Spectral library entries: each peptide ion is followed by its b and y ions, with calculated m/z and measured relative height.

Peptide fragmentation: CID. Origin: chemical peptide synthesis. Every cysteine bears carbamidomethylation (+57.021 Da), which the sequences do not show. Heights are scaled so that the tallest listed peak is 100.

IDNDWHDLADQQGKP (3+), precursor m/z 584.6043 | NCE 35
215.126 [1] (y4 2+)
229.118 [9] (b2)
244.166 [2] (y2)
279.156 [1] (y5 2+)
301.187 [3] (y3)
336.669 [2] (y6 2+)
343.161 [2] (b3)
372.188 [2] (y7 2+)
391.167 [2] (b6 2+)
429.246 [5] (y4)
448.680 [4] (b7 2+)
458.188 [11] (b4)
486.243 [1] (y9 2+)
505.222 [7] (b8 2+)
554.773 [7] (y10 2+)
557.304 [18] (y5)
598.254 [6] (b10 2+)
644.267 [2] (b5)
647.812 [33] (y11 2+)
662.284 [6] (b11 2+)
672.331 [14] (y6)
705.326 [18] (y12 2+)
726.313 [15] (b12 2+)
743.368 [12] (y7)
754.824 [15] (b13 2+)
762.347 [62] (y13 2+)
781.326 [2] (b6)
818.871 [93] (b14 2+)
819.861 [100] (y14 2+)
856.452 [3] (y8)
896.353 [3] (b7)
971.479 [3] (y9)
1009.437 [4] (b8)
1080.474 [3] (b9)
1108.538 [1] (y10)
1195.501 [3] (b10)
1323.560 [2] (b11)
1451.619 [1] (b12)
1508.640 [1] (b13)

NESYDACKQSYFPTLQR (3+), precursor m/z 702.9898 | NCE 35
244.093 [10] (b2)
259.158 [1] (y4 2+)
303.178 [2] (y2)
307.685 [15] (y5 2+)
331.125 [2] (b3)
381.219 [13] (y6 2+)
416.262 [3] (y3)
462.751 [3] (y7 2+)
484.693 [1] (b8 2+)
494.188 [2] (b4)
506.267 [2] (y8 2+)
517.309 [6] (y4)
548.722 [7] (b9 2+)
570.296 [1] (y9 2+)
592.238 [12] (b10 2+)
609.215 [7] (b5)
614.362 [100] (y5)
634.343 [2] (y10 2+)
673.770 [30] (b11 2+)
680.252 [8] (b6)
714.359 [1] (y11 2+)
747.304 [41] (b12 2+)
749.877 [6] (y12 2+)
761.430 [53] (y6)
807.391 [12] (y13 2+)
840.283 [3] (b7)
846.354 [1] (b14 2+)
888.922 [25] (y14 2+)
902.896 [2] (b15 2+)
924.494 [18] (y7)
932.438 [78] (y15 2+)
966.925 [3] (b16 2+)
968.378 [2] (b8)
996.960 [3] (y16 2+)
1011.526 [7] (y8)
1096.436 [3] (b9)
1139.584 [2] (y9)
1183.468 [3] (b10)
1267.679 [1] (y10)
1346.532 [5] (b11)
1493.600 [3] (b12)

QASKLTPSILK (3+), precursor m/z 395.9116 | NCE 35
147.113 [7] (y1)
187.144 [3] (y3 2+)
200.103 [2] (b2)
208.119 [1] (b4 2+)
260.197 [3] (y2)
279.186 [57] (y5 2+)
287.135 [1] (b3)
315.184 [10] (b6 2+)
329.710 [7] (y6 2+)
363.711 [4] (b7 2+)
373.281 [5] (y3)
386.252 [9] (y7 2+)
407.227 [1] (b8 2+)
415.230 [1] (b4)
450.300 [1] (y8 2+)
460.313 [6] (y4)
463.769 [4] (b9 2+)
493.816 [26] (y9 2+)
520.311 [16] (b10 2+)
528.314 [1] (b5)
529.334 [9] (y10 2+)
557.366 [100] (y5)
629.362 [4] (b6)
658.413 [5] (y6)
771.497 [1] (y7)
926.531 [1] (b9)

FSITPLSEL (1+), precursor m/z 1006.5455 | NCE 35
348.177 [2] (y3)
348.192 [2] (b3)
449.239 [2] (b4)
461.261 [1] (y4)
546.292 [4] (b5)
558.313 [100] (y5)
659.361 [31] (y6)
659.376 [31] (b6)
746.408 [7] (b7)
772.445 [3] (y7)
859.477 [1] (y8)
875.451 [25] (b8)

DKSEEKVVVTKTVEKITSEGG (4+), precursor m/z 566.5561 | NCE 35
166.084 [1] (b3 2+)
230.606 [5] (b4 2+)
244.129 [9] (b2)
262.103 [2] (y3)
295.127 [1] (b5 2+)
331.161 [4] (b3)
346.185 [2] (y7 2+)
349.135 [4] (y4)
359.174 [2] (b6 2+)
372.536 [2] (b10 3+)
383.543 [3] (y11 3+)
408.709 [18] (b7 2+)
415.235 [4] (b11 3+)
417.226 [3] (y12 3+)
450.183 [11] (y5)
450.249 [11] (y13 3+)
458.243 [14] (b8 2+)
460.204 [20] (b4)
460.240 [20] (y9 2+)
483.272 [5] (y14 3+)
507.777 [8] (b9 2+)
510.764 [11] (y10 2+)
516.294 [13] (y15 3+)
524.954 [16] (b14 3+)
558.301 [19] (b10 2+)
563.267 [1] (y6)
567.652 [1] (b15 3+)
574.812 [4] (y11 2+)
589.246 [10] (b5)
602.007 [43] (y17 3+)
605.347 [6] (b16 3+)
622.348 [30] (b11 2+)
625.335 [15] (y12 2+)
645.021 [10] (y18 3+)
668.040 [24] (b18 3+)
672.872 [15] (b12 2+)
674.032 [79] (y19 3+)
674.870 [100] (y13 2+)
691.362 [16] (y7)
711.055 [28] (b19 3+)
717.341 [32] (b6)
722.406 [11] (b13 2+)
724.404 [81] (y14 2+)
730.062 [12] (b20 3+)
773.938 [22] (y15 2+)
786.928 [7] (b14 2+)
816.410 [7] (b7)
820.405 [18] (y8)
837.985 [2] (y16 2+)
850.975 [3] (b15 2+)
902.507 [3] (y17 2+)
907.517 [3] (b16 2+)
915.478 [4] (b8)
919.473 [9] (y9)
1001.557 [2] (b18 2+)
1010.544 [1] (y19 2+)
1014.547 [4] (b9)
1020.521 [7] (y10)
1074.592 [1] (y20 2+)
1115.594 [3] (b10)
1148.616 [1] (y11)
1243.689 [1] (b11)
1249.663 [1] (y12)
1344.737 [1] (b12)
1348.732 [1] (y13)

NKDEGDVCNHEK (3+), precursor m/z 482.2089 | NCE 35
147.113 [9] (y1)
179.590 [1] (b3 2+)
207.111 [2] (y3 2+)
243.145 [9] (b2)
244.111 [5] (b4 2+)
264.132 [2] (y4 2+)
276.155 [13] (y2)
330.135 [6] (b6 2+)
344.148 [9] (y5 2+)
358.172 [11] (b3)
393.682 [100] (y6 2+)
413.214 [11] (y3)
451.195 [25] (y7 2+)
459.685 [10] (b8 2+)
516.706 [6] (b9 2+)
527.257 [12] (y4)
544.227 [24] (y9 2+)
544.236 [24] (b5)
585.236 [28] (b10 2+)
601.741 [52] (y10 2+)
649.757 [10] (b11 2+)
659.263 [50] (b6)
665.788 [10] (y11 2+)
687.288 [32] (y5)
758.332 [6] (b7)
786.356 [2] (y6)
901.383 [2] (y7)
1032.405 [1] (b9)

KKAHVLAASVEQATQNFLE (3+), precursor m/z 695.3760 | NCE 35
233.150 [1] (b4 2+)
257.197 [1] (b2)
261.145 [13] (y2)
328.234 [1] (b3)
339.227 [2] (b6 2+)
374.745 [2] (b7 2+)
408.213 [1] (y3)
410.264 [3] (b8 2+)
453.780 [2] (b9 2+)
465.293 [1] (b4)
503.314 [4] (b10 2+)
522.256 [3] (y4)
564.362 [8] (b5)
567.835 [5] (b11 2+)
631.864 [21] (b12 2+)
650.314 [7] (y5)
667.383 [14] (b13 2+)
677.446 [29] (b6)
717.907 [3] (b14 2+)
748.483 [2] (b7)
751.362 [2] (y6)
781.936 [13] (b15 2+)
819.520 [3] (b8)
822.399 [5] (y7)
838.958 [38] (b16 2+)
906.552 [3] (b9)
912.492 [100] (b17 2+)
914.465 [13] (y17 2+)
950.458 [2] (y8)
969.034 [87] (b18 2+)
978.513 [16] (y18 2+)
1005.620 [1] (b10)
1079.500 [2] (y9)
1134.663 [1] (b11)
1178.569 [2] (y10)
1262.722 [1] (b12)
1265.601 [1] (y11)
1333.759 [1] (b13)
1336.638 [1] (y12)
1407.675 [1] (y13)
1520.759 [1] (y14)

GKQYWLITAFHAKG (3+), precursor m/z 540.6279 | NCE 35
157.595 [1] (b3 2+)
186.124 [7] (b2)
204.134 [3] (y2)
206.619 [2] (y4 2+)
239.126 [2] (b4 2+)
275.171 [6] (y3)
280.153 [6] (y5 2+)
314.182 [6] (b3)
315.672 [5] (y6 2+)
332.166 [2] (b5 2+)
366.195 [36] (y7 2+)
388.708 [12] (b6 2+)
412.230 [18] (y4)
422.737 [15] (y8 2+)
445.250 [19] (b7 2+)
477.246 [9] (b4)
479.279 [17] (y9 2+)
495.774 [11] (b8 2+)
531.293 [53] (b9 2+)
559.299 [27] (y5)
572.319 [9] (y10 2+)
604.827 [2] (b10 2+)
630.336 [34] (y6)
653.851 [15] (y11 2+)
663.325 [14] (b5)
673.356 [10] (b11 2+)
708.875 [35] (b12 2+)
717.880 [22] (y12 2+)
731.383 [100] (y7)
776.409 [37] (b6)
844.468 [21] (y8)
889.493 [14] (b7)
957.552 [4] (y9)
990.541 [2] (b8)
1061.578 [2] (b9)
1143.631 [1] (y10)
1208.646 [1] (b10)
1306.694 [1] (y11)

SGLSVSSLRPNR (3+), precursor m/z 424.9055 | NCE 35
145.061 [2] (b2)
145.085 [2] (y2 2+)
175.119 [1] (y1)
258.145 [8] (b3)
271.662 [1] (y4 2+)
328.204 [1] (y5 2+)
345.177 [4] (b4)
386.215 [1] (y3)
444.245 [2] (b5)
444.251 [2] (b9 2+)
464.770 [22] (y8 2+)
508.286 [100] (y9 2+)
531.277 [1] (b6)
542.316 [1] (y4)
564.828 [18] (y10 2+)
593.339 [7] (y11 2+)
618.309 [1] (b7)
731.393 [1] (b8)

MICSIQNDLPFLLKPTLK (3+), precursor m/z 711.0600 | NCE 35
245.132 [4] (b2)
260.197 [1] (y2)
350.242 [1] (y6 2+)
361.245 [1] (y3)
405.162 [6] (b3)
458.297 [2] (y4)
480.318 [1] (y8 2+)
492.194 [2] (b4)
528.844 [6] (y9 2+)
585.386 [4] (y10 2+)
586.392 [3] (y5)
605.279 [3] (b5)
642.900 [3] (y11 2+)
699.476 [2] (y6)
699.921 [8] (y12 2+)
733.337 [1] (b6)
763.951 [36] (y13 2+)
812.560 [1] (y7)
820.493 [14] (y14 2+)
837.441 [1] (b14 2+)
847.380 [1] (b7)
864.009 [44] (y15 2+)
885.968 [1] (b15 2+)
936.492 [2] (b16 2+)
944.024 [100] (y16 2+)
959.629 [1] (y8)
962.407 [1] (b8)
1000.566 [6] (y17 2+)
1056.682 [3] (y9)
1075.491 [1] (b9)
1169.766 [1] (y10)
1172.544 [1] (b10)
1284.793 [1] (y11)
1319.612 [1] (b11)
1398.836 [1] (y12)
1432.696 [1] (b12)
1526.894 [1] (y13)
1545.780 [1] (b13)
1673.875 [1] (b14)

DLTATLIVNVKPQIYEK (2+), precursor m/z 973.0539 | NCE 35
276.155 [1] (y2)
330.166 [2] (b3)
401.203 [2] (b4)
439.219 [12] (y3)
502.251 [6] (b5)
552.303 [9] (y4)
584.850 [1] (b11 2+)
609.348 [2] (y10 2+)
615.335 [16] (b6)
633.377 [1] (b12 2+)
665.890 [6] (y11 2+)
680.361 [5] (y5)
697.406 [2] (b13 2+)
722.432 [7] (y12 2+)
728.419 [18] (b7)
753.948 [1] (b14 2+)
772.956 [13] (y13 2+)
777.414 [100] (y6)
827.487 [11] (b8)
858.998 [17] (y15 2+)
900.001 [1] (b16 2+)
905.509 [59] (y7)
941.530 [7] (b9)
1004.578 [21] (y8)
1040.599 [41] (b10)
1118.620 [65] (y9)
1168.694 [1] (b11)
1217.689 [89] (y10)
1265.746 [1] (b12)
1330.773 [55] (y11)
1393.805 [3] (b13)
1443.857 [14] (y12)
1506.889 [9] (b14)
1544.905 [7] (y13)
1615.942 [2] (y14)
1669.952 [5] (b15)
1716.990 [1] (y15)
1798.995 [5] (b16)

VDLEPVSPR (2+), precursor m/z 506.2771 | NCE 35
175.119 [1] (y1)
215.103 [7] (b2)
272.172 [4] (y2)
278.166 [6] (y5 2+)
328.187 [8] (b3)
342.687 [1] (y6 2+)
359.204 [7] (y3)
399.229 [10] (y7 2+)
457.229 [51] (b4)
458.272 [11] (y4)
554.282 [1] (b5)
555.325 [100] (y5)
653.350 [5] (b6)
684.367 [16] (y6)
740.383 [3] (b7)
797.452 [16] (y7)
837.435 [1] (b8)
912.479 [2] (y8)